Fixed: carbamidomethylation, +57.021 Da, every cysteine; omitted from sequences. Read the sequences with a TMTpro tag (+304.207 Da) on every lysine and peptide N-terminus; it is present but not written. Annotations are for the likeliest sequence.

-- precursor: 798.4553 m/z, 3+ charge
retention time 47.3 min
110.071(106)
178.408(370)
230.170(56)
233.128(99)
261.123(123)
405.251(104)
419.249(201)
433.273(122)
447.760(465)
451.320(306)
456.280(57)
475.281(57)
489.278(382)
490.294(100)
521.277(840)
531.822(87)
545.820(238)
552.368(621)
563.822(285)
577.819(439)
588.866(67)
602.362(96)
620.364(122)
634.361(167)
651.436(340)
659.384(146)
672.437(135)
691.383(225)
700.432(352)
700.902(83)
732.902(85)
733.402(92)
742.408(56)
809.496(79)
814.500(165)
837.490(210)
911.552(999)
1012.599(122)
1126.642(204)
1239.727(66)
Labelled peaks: 451.320 y1; 552.368 y2; 651.436 y3; 814.500 y4; 911.552 y5; 456.280 y5(2+); 1012.599 y6; 1126.642 y7; 563.822 y7(2+); 1239.727 y8; 620.364 y8(2+); 433.273 b1; 490.294 b2; 700.432 b4; 837.490 b5; 419.249 b5(2+); 447.760 b6(2+); 521.277 b7(2+); 577.819 b8(2+); 634.361 b9(2+); 691.383 b10(2+); 732.902 b11-18(2+); 672.437 a4; 809.496 a5; 233.128 internal-PY-28; 261.123 internal-PY; 110.071 immonium H; 733.402 b11-18(2+) iso1
Proposed sequence: QGPLHGM[+15.9949]LINTPYVTK
Chance of being right: 0.99
Not ruled out: none found
Formula: C96[13C]14H179N23[15N]4O29S | Monoisotopic mass: 2392.3434 Da | Error: +0.3 ppm | Explained intensity: 80% | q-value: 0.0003 | Protein: Acetyl-CoA carboxylase 1 (ACACA, Q13085) | Protein's organism: Homo sapiens | Stretches of unproven order: P3-L4

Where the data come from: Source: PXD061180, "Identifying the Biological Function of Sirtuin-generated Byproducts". The sample was taken from Homo sapiens. The digesting enzyme was trypsin. Acquisition: HCD on Orbitrap Fusion Lumos.